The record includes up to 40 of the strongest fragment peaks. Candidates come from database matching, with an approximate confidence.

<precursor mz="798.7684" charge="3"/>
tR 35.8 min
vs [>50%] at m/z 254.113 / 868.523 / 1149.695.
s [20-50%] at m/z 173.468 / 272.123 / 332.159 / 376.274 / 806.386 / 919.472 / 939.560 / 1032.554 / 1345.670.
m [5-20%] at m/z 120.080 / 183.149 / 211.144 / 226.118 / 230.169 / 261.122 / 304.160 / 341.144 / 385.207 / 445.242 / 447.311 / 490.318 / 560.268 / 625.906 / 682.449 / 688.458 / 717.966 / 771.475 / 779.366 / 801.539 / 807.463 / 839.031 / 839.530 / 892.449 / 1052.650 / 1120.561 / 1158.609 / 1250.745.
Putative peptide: [Acetyl]-TQLPYAIDAETPLAPAELAVLR
Probability: 90%
Alternatives: nothing close
Mods: acetylation on the N-terminus | Calculated mass: 2393.2842 Da | Mass error: -0.4 ppm | Intensity explained: 51% | Cleavages seen: 8 of 21 | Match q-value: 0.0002 | Measured neutral mass: 2393.283 Da | Stretches of unproven order: T1-Q2, P4-E10, A16-R22
Identified fragments:
- y8, 868.523
- b2-H2O, 254.113
- y11, 1149.695
- b2, 272.123
- internal-PYA, 332.159
- y9, 939.560
- b3, 385.207
- y7, 771.475
- y12, 1250.745
- internal-PYAID, 560.268
- internal-PY, 261.122
- internal-LP-CO, 183.149
- y10, 1052.650
- internal-LP, 211.144
- internal-LPYA, 445.242

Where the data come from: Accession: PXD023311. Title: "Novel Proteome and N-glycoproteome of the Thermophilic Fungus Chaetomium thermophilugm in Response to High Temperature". The sample was sourced from Thermochaetoides thermophila. Sample details: strain: CGMCC 3.17990; material: mycelium; medium: CCM medium; time: 3 days growth; temperature: 30, 50 and 55 °C mixed in one TMT set; fraction: 15. Proteins were proteolysed with trypsin. Fragmentation by HCD; spectra measured on Q Exactive Plus.